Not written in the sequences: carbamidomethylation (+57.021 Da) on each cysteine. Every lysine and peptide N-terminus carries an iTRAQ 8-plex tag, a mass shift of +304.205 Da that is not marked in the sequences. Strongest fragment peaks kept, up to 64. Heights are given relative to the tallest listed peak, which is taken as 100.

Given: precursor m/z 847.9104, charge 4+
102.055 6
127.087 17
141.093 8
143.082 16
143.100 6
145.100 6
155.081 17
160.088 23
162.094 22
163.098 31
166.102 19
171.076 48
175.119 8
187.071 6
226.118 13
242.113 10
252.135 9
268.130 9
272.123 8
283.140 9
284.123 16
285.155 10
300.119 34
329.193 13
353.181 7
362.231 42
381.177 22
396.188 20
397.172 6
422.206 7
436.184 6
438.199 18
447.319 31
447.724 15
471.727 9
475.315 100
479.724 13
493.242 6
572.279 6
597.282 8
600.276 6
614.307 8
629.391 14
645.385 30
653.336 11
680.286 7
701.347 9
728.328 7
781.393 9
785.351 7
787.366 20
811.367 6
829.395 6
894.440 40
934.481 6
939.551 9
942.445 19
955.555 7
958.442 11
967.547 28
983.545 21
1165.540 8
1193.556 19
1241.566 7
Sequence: GLP[Oxidation]GPP[Oxidation]GAP[Oxidation]GPQGFQGPPGEP[Oxidation]GEP[Oxidation]GASGPMGPR
Chance of being right: 30%
Competing matches: GLP[Oxidation]GPP[Oxidation]GAPGPQGFQGPP[Oxidation]GEP[Oxidation]GEP[Oxidation]GASGPMGPR - 5%
Same sequence; the site is what is uncertain.
Fragment ions (best match): 102.055 E immonium, 175.119 y(1), 242.113 P[Oxidation]GA internal, 252.135 GPP internal, 268.130 P[Oxidation]GP internal, 283.140 GPQ internal, 284.123 PGE internal, 300.119 GEP[Oxidation] internal, 329.193 y(3), 362.231 b(1), 381.177 P[Oxidation]GPP[Oxidation] internal, 396.188 P[Oxidation]GPQ internal, 397.172 PGEP[Oxidation] internal, 438.199 P[Oxidation]GPP[Oxidation]G internal, 447.319 a(2), 471.727 y(10)^2+, 475.315 b(2), 597.282 y(6)-17, 600.276 P[Oxidation]GPQGF internal, 614.307 y(6), 645.385 b(4), 701.347 y(7), 811.367 y(17)^2+, 829.395 y(9), 942.445 y(10), 955.555 a(8), 983.545 b(8), 1241.566 y(13)

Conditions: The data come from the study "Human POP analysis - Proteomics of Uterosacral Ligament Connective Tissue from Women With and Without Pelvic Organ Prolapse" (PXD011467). Source organism: Homo sapiens. Conditions of this sample: material: uterosacral ligament connective tissue. Enzyme used for proteolysis: trypsin. Instrument | Q Exactive.